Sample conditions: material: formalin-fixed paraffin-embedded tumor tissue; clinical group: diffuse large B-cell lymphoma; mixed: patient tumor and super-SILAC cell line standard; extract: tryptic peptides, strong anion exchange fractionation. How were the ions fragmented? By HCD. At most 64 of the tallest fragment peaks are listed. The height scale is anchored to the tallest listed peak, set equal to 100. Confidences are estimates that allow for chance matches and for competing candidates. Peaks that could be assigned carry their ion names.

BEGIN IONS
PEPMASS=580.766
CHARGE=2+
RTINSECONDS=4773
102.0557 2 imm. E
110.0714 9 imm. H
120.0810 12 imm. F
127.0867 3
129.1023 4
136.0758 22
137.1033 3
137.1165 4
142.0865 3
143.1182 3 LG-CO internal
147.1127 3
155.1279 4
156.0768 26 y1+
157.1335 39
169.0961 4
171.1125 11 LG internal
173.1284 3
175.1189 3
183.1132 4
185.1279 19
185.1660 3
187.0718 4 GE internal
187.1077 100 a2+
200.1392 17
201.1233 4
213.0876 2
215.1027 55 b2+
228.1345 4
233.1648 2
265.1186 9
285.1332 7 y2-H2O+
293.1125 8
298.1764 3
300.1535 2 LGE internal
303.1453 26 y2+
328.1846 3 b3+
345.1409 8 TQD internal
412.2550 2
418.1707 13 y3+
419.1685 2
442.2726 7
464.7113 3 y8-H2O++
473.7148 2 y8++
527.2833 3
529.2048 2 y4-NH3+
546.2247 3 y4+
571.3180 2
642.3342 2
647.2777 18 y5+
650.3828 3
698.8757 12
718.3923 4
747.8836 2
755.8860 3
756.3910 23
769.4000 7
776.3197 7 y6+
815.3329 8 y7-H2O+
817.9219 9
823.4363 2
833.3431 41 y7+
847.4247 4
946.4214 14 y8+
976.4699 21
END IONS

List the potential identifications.
DVLGETQDFH
Chance of being right: 99%

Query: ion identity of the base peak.
The peak at m/z 187.1077 is a2+: the first 2 residues (DV), charge 1+, minus CO.